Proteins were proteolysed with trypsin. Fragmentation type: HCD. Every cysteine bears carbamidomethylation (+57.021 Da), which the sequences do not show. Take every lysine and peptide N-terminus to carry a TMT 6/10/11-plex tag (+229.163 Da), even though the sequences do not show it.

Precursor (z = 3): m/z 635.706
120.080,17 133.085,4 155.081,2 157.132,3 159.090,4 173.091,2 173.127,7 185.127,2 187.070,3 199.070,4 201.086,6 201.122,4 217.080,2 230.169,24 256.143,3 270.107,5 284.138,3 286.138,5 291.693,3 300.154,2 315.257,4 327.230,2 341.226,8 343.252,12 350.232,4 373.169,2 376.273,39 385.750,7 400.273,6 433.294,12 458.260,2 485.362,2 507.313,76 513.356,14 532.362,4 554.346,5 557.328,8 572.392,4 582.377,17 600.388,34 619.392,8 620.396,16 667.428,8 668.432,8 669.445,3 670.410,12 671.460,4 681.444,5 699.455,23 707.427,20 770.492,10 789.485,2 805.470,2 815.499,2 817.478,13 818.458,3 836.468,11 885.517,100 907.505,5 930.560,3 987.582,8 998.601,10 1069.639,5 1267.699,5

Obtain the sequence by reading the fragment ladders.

Since the precursor at m/z 635.706 has charge 3+, its neutral mass is 1904.096 Da.

y-ion series, C-terminus onward, starting at 19.018 (water plus a proton):
y1 376.273: +357.255 = K(+229.16)
y2 507.313: +131.040 = M
y3 620.396: +113.083 = L/I
y4 707.427: +87.031 = S
y5 836.468: +129.041 = E
y6 907.505: +71.037 = A
Mass difference, last y ion to MH+: 997.60 = a gap (residues unknown)

Here is the b series, read from the N-terminus and starting from a proton (1.007):
b1 343.252: +342.245 = L/I with the terminal +229.16
b2 400.273: +57.021 = G
b3 513.356: +113.083 = L/I
b4 600.388: +87.032 = S
b5 699.455: +99.067 = V
b6 770.492: +71.037 = A
b7 885.517: +115.025 = D
b8 998.601: +113.084 = L/I
b9 1069.639: +71.038 = A

We match the spectrum to IGLSVADLAESIMK, calculated mass 1904.106 Da. Telling L from I takes more than these masses.

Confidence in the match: 0.99
Labelled peaks: 376.273 (y(1)) | 507.313 (y(2)) | 620.396 (y(3)) | 707.427 (y(4)) | 836.468 (y(5)) | 907.505 (y(6)) | 343.252 (b(1)) | 400.273 (b(2)) | 513.356 (b(3)) | 600.388 (b(4)) | 699.455 (b(5)) | 770.492 (b(6)) | 885.517 (b(7)) | 998.601 (b(8)) | 1069.639 (b(9)) | 818.458 (y(5)-H2O) | 582.377 (b(4)-H2O) | 681.444 (b(5)-H2O) | 1267.699 (b(11)-H2O) | 315.257 (a(1)) | 485.362 (a(3)) | 572.392 (a(4)) | 671.460 (a(5)) | 157.132 (LA-CO internal) | 173.091 (AE-CO internal) | 173.127 (LS-CO internal) | 185.127 (LA internal) | 187.070 (AD internal) | 199.070 (ES-H2O internal) | 201.086 (AE internal) | 201.122 (LS internal) | 217.080 (ES internal) | 286.138 (VAD internal) | 300.154 (ADL internal) | 373.169 (SVAD internal) | 230.169 (tag ion)